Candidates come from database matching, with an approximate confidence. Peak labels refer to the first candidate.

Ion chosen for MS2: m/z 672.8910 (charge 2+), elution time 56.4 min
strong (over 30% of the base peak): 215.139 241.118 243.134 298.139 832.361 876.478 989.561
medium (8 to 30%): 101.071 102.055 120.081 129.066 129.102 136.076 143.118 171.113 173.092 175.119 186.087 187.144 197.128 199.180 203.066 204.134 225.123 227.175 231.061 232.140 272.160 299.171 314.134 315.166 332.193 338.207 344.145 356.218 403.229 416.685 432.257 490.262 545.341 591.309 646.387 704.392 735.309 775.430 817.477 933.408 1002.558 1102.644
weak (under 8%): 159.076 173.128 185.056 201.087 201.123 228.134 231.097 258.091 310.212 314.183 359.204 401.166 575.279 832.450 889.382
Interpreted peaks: y1 +R at 175.12 | y2 +G at 232.14 | y4 +TV at 432.26 | y5 +I at 545.34 | y6 +T at 646.39 | y7 +E at 775.43 | y8 +T at 876.48 | y9 +L at 989.56 | y10 +L at 1102.64 | b2 +EI at 243.13 | b3 +L at 356.22 | y3-NH3 at 314.18 | b2-H2O at 225.12 | b3-H2O at 338.21 | a1 at 102.06 | a2 at 215.14
Leading candidate: EILLTETITVGR
Assignment confidence: 0.99
Other possibilities: none in contention
Formula: C59H105N15O20
Calculated monoisotopic mass: 1343.7660 Da
Precursor error: +1.1 ppm
Explained intensity: 39%
Cleavages seen: 9 of 11
Stretches of unproven order: E1-I2, T9-V10
Further peaks fit a co-eluting peptide: DDLGQLLTSAQGK (2+, m/z 673.35): y2 at 204.13 | b2 at 231.06 | y3 at 332.19 | b3 at 344.15 | b4 at 401.17 | y4 at 403.23 | y5 at 490.26 | y6 at 591.31 | y7 at 704.39 | y8 at 817.48 | y10 at 1002.56

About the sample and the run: Taxonomy: Synechococcus elongatus PCC 7942 = FACHB-805. Conditions of this sample: strain: PCC 7942; material: isolated thylakoid membranes; genotype: wild type; medium: BG11; treatment: growth light (40 µmol photons m-2 s-1); time: 14 days. Cleavage enzyme: trypsin. Acquired on Q Exactive.